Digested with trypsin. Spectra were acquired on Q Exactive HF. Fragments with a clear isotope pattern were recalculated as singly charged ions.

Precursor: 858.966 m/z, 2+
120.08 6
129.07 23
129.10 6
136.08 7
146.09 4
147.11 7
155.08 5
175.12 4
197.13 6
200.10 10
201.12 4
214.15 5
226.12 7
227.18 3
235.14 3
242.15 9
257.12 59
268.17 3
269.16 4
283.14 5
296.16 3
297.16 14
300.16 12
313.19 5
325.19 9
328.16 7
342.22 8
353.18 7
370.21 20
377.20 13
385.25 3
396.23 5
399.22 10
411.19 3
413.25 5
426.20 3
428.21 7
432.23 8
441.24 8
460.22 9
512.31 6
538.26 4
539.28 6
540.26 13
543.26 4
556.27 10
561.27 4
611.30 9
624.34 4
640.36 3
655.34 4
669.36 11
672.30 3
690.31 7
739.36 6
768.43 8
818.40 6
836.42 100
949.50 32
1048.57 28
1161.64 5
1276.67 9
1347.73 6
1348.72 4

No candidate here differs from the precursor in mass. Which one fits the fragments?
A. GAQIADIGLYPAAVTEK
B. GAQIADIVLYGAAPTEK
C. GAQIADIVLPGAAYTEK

Answer: C
Looking at matched b and y ions, we get 12 for A, 15 for B and 17 for C.

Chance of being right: 99%
Assignments: 147.11 [y1]; 377.20 [y3]; 540.26 [y4]; 611.30 [y5]; 739.36 [y7]; 836.42 [y8]; 949.50 [y9]; 1048.57 [y10]; 1276.67 [y12]; 1347.73 [y13]; 129.07 [b2]; 257.12 [b3]; 370.21 [b4]; 441.24 [b5]; 556.27 [b6]; 669.36 [b7]; 768.43 [b8]; 129.10 [y1-H2O]; 818.40 [y8-H2O]; 353.18 [b4-NH3]; 538.26 [b6-H2O]; 342.22 [a4]; 413.25 [a5]; 155.08 [PG internal]; 200.10 [AQ internal]; 214.15 [QI-CO internal]; 226.12 [PGA internal]; 242.15 [QI internal]; 268.17 [LPG internal]; 297.16 [PGAA internal]; 300.16 [IAD internal]; 313.19 [AQI internal]; 399.22 [ADIV internal]; 428.21 [QIAD internal]; 460.22 [PGAAY internal]; 561.27 [PGAAYT internal]; 136.08 [imm. Y]